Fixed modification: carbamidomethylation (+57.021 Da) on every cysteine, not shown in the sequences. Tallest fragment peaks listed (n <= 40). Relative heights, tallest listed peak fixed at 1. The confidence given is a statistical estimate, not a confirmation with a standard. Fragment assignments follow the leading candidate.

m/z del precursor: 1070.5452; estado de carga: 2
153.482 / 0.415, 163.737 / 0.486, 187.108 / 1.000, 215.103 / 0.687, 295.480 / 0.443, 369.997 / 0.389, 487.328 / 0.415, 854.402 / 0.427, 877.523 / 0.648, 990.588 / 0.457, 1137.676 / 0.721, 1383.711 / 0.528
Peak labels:
187.108  a2
215.103  b2
487.328  y4
877.523  y7
1137.676  y9
Possible peptides: {"DVIDNNSNMFINLYNILK": "90%"}
Formula: C95H150N24O30S | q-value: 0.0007 | Residues the ladder does not order: D1-V2, I3-M9, F10-I11, N12-Y14, N15-K18

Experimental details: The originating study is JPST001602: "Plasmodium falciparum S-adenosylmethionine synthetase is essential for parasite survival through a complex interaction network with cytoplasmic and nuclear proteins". Conditions of this sample: organism: Plasmodium falciparum; strain: NF54; extract: streptavidin pull-down of biotinylated proteins; method: nanoLC-MS/MS Orbitrap Exploris 480 DDA positive mode. Proteolytic enzyme: trypsin. Fragmentation type: HCD.